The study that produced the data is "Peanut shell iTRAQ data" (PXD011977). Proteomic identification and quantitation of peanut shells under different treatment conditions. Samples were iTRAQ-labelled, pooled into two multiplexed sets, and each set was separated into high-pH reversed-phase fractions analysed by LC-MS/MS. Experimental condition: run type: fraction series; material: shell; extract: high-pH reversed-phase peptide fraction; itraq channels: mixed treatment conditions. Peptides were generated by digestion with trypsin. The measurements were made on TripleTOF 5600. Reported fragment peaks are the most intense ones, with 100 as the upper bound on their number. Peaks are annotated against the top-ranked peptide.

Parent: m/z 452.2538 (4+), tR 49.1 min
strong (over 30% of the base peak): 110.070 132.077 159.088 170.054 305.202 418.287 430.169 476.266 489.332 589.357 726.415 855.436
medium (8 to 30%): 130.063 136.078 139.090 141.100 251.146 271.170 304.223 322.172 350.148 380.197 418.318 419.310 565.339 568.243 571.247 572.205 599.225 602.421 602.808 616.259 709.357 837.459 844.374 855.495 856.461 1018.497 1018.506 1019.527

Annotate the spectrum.
  110.070 immonium H
  136.078 immonium Y
  251.146 int. HL
  271.170 y_2-NH3
  350.148 int. WY
  380.197 int. EHL
  418.287 b_1
  430.169 int. YEH
  476.266 y_4
  489.332 b_2
  589.357 y_5
  602.421 b_3
  602.808 y_9++
  616.259 int. WYEH
  709.357 y_6-NH3
  726.415 y_6
  837.459 y_7-H2O
  855.436 y_7
  1018.506 y_8

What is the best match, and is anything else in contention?
(itraq8)-LALWYEHLGMIR (confidence 99%)

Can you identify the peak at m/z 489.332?
m/z 489.332 represents b_2, namely the first 2 residues (LA), charge 1+.

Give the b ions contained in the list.
b1, b2 and b3.

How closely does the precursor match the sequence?
Error -5.8 ppm vs. calculated m/z 452.2564.

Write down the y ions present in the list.
y4, y5, y6, y7, y8 and y9.